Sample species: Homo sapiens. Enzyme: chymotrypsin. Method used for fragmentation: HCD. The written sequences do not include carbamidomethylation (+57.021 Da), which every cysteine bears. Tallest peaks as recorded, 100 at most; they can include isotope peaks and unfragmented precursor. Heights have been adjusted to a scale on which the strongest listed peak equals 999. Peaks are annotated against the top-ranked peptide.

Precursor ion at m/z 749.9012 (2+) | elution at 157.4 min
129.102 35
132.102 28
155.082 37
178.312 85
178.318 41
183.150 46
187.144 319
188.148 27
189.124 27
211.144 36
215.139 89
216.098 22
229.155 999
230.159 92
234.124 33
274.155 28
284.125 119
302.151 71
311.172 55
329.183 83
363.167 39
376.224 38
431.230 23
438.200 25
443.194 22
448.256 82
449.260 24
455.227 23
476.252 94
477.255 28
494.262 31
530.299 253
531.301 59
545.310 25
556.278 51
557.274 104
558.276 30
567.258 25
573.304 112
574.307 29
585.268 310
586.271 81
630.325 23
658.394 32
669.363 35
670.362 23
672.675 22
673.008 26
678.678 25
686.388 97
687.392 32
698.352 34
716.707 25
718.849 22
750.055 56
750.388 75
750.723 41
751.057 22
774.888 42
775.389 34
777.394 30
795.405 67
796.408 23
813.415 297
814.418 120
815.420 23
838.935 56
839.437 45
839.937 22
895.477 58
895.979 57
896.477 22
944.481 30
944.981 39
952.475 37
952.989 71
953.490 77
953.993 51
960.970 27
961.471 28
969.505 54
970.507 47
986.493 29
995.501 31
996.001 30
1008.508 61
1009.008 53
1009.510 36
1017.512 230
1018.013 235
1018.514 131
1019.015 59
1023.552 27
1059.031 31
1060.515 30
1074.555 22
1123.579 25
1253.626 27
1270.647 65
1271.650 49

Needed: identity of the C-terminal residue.
L/I (leucine or isoleucine).

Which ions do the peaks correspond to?
132.102,y1
155.082,internal PG
187.144,a2
188.148,a2 isotope
211.144,y2-H2O
215.139,b2
216.098,internal TN
229.155,y2
230.159,y2 isotope
284.125,internal PGE
302.151,internal PGF
311.172,b3-H2O
329.183,b3
363.167,internal TNF
376.224,y3
438.200,internal PGEPG
448.256,a4
449.260,a4 isotope
476.252,b4
477.255,b4 isotope
494.262,internal PIPGE
530.299,y5
531.301,y5 isotope
545.310,a5
556.278,b5-NH3
573.304,b5
574.307,b5 isotope
585.268,internal PGEPGF
586.271,internal PGEPGF isotope
658.394,a6
669.363,b6-NH3
670.362,b6-NH3 isotope
686.388,b6
687.392,b6 isotope
698.352,y7-H2O
795.405,y8-H2O
796.408,y8-H2O isotope
813.415,y8
814.418,y8 isotope
815.420,y8 2nd isotope
952.475,b9-NH3
969.505,b9
970.507,b9 isotope
1023.552,y10
1123.579,b11
1253.626,b12-NH3
1270.647,b12
1271.650,b12 isotope

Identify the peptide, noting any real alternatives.
ITNFPIPGEPGFPL
Certainty: 99%

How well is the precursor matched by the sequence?
Theoretical m/z = 749.9007, thus error = +0.7 ppm.

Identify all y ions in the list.
y1, y2, y3, y5, y8 and y10.

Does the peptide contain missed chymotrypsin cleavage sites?
None.

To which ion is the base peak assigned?
The peak at m/z 229.155 is the ion y2, which here means the last 2 residues (PL), charge 1+.